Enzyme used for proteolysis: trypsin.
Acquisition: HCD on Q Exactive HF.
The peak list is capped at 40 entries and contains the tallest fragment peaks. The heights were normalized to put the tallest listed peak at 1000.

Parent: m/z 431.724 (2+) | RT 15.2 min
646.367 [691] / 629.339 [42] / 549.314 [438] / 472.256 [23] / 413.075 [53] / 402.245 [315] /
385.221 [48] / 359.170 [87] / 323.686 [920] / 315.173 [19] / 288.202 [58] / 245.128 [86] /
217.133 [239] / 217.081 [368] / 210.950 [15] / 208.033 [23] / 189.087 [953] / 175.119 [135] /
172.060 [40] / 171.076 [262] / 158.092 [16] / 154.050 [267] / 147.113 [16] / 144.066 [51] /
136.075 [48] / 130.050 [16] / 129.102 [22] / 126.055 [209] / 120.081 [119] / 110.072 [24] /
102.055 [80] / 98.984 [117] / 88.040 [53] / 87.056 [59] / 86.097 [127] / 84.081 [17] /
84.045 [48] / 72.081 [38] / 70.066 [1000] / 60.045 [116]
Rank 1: SEPFNLR (confidence 98%)
Modifications: none
Share of listed intensity explained: 82%
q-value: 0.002
Neutral mass: 861.433 Da
Peak annotations: a1 (60.05) | imm(P) (70.07) | imm(E-H2O) (84.05) | imm(L/I) (86.10) | imm(N) (87.06) | imm(E) (102.06) | imm(F) (120.08) | y1-NH3 (158.09) | y1 (175.12) | a2 (189.09) | b2 (217.08) | internal PF-CO (217.13) | internal PF (245.13) | y2 (288.20) | y5-NH3^2 (315.17) | y5^2 (323.69) | internal PFN (359.17) | y3-NH3 (385.22) | y3 (402.25) | internal PFNL (472.26) | y4 (549.31) | y5-NH3 (629.34) | y5 (646.37)